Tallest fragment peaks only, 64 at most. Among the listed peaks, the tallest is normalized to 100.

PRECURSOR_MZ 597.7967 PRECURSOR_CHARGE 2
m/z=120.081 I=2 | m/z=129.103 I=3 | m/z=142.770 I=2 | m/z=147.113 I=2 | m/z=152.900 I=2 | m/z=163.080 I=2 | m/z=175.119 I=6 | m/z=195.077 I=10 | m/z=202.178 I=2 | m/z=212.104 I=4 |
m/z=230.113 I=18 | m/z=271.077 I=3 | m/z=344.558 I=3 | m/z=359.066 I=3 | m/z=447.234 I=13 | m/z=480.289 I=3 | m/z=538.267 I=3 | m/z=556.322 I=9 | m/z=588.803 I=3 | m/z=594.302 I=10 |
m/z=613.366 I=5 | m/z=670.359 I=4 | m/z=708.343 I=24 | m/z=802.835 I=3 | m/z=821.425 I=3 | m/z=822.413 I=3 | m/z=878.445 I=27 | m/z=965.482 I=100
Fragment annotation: 175.119 [y1], 447.234 [y4], 594.302 [y5], 708.343 [y6], 821.425 [y7], 878.445 [y8], 965.482 [y9], 230.113 [b2], 538.267 [y10-H2O^2+], 212.104 [b2-H2O], 120.081 [imm. F]
Top hit: TQSGINFGNTR (very strong)
Modifications: none
Formula: C49H79N17O18
Monoisotopic mass: 1193.5789 Da
Bond coverage: 7 of 10
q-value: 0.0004
Observed mass: 1193.579 Da
Order taken from the database: T1-Q2, G8-T10

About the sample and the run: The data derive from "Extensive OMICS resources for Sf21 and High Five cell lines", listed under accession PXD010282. The study covers Spodoptera frugiperda and Trichoplusia ni. Conditions of this sample: strain: High Five; material: cells; extract: tryptic peptides, high pH reversed-phase prefractionated; method: MaxQuant Andromeda peak list, HCD FTMS. Peptides were generated by digestion with trypsin. These are deconvoluted peaks, so an ion of higher charge, the precursor included, can appear at its 1+ m/z.